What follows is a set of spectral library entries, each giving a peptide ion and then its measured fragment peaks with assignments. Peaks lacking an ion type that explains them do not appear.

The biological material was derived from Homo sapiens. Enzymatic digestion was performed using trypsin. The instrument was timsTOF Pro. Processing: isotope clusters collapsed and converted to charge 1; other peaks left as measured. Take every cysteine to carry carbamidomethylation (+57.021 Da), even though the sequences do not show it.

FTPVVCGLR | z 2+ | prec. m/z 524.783
253.128 4.3 = y4++
345.224 2.0 = y3
445.246 2.0 = b4
505.254 21.1 = y4
587.293 2.0 = y5-NH3
604.324 59.8 = y5
703.391 66.0 = y6
800.445 100.0 = y7
901.493 3.5 = y8
Probability correct: 0.99